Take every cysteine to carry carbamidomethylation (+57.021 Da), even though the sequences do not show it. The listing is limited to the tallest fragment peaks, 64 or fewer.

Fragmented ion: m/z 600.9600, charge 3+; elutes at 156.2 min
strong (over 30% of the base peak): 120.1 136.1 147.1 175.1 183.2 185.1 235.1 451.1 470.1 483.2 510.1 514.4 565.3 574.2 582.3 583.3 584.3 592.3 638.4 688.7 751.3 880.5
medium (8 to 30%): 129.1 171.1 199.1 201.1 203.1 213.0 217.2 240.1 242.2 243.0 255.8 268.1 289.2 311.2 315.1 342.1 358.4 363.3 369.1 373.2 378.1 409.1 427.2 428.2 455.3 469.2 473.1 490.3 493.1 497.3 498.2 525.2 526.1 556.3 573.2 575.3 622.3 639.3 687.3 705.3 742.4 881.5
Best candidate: YVDFPITDVLQM[Oxidation]MGR
Assignment confidence: 90%
Lower-ranked matches: YVDFPITDVLQMM[Oxidation]GR (confidence 10%)
Molecular formula: C80H125N19O24S2
Theoretical neutral mass: 1799.8586 Da
Error: -0.3 ppm
Bond coverage: 9 of 14
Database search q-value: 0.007
Protein: Activating signal cointegrator 1 complex subunit 3 (Ascc3, E9PZJ8)
Residues: 1676-1690
Protein's organism: Mus musculus
Order not fixed by the main ion series: Y1-D3, I6-T7, D8-V9, M13-G14
Peak identities under the best match: 638.4 y5, 235.1 a2, 510.1 y4, 120.1 F immonium, 751.3 y6, 136.1 Y immonium, 582.3 b10++, 175.1 y1, 483.2 y8++, 525.2 b4, 639.3 y5 M+1, 378.1 b3, 493.1 y4-NH3, 255.8 y4++, 622.3 b5, 573.2 b10-H2O++, 363.3 y3

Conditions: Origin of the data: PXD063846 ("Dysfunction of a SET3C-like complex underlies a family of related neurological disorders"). The sample was obtained from Mus musculus. The study asks how neurodevelopmental disorder genes TBLR1, ANKRD11 and SETD5 assemble with the NCoR corepressor into a SET3C-like complex, and whether pathogenic missense mutations disrupt it. Tagged wild-type or mutant baits (TBLR1-mCherry in TBLR1-null Flp-In T-REx 293 cells, EGFP-ANKRD11, EGFP-SETD5) were immunoprecipitated in triplicate transfections and co-purifying proteins were identified by mass spectrometry. The enzyme used for digestion was trypsin. Fragmentation = HCD. Fragments were measured at unit resolution, so match them within 0.5 m/z.